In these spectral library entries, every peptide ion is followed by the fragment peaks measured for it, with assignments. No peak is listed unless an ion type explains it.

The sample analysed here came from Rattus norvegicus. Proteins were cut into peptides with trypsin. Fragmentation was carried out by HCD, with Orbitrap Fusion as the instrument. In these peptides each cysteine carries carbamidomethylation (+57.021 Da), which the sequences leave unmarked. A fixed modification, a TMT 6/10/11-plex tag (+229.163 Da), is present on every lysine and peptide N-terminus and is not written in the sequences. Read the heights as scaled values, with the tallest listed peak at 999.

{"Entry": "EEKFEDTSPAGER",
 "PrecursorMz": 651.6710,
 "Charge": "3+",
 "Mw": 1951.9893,
 "msms": [[120.081,92,"immonium F"],[158.092,225,"y1-NH3+"],[175.119,737,"y1+"],[187.072,70,"int(GE)"],[226.119,98,"int(PAG)"],[230.170,999,"cleaved tag"],[331.218,139,"a1+"],[344.157,105,"y3-NH3+"],[355.162,86,"int(PAGE)"],[359.214,226,"b1+"],[423.261,121,"b3++"],[460.261,149,"a2+"],[488.256,209,"b2+"],[496.797,89,"b4++"],[497.295,90,"b4++ iso1"],[512.247,165,"y5-NH3+"],[529.273,272,"y5+"],[561.318,116,"b5++"],[616.305,154,"y6+"],[618.831,571,"b6++"],[660.350,74,"b7-H2O++"],[669.356,116,"b7++"],[669.856,125,"b7++ iso1"],[703.865,178,"b8-H2O++"],[712.870,162,"b8++"],[717.353,615,"y7+"],[733.377,62,"y11++"],[797.901,66,"y12++"],[832.379,127,"y8+"],[1108.491,124,"y10+"]]}
Posterior probability: 0.99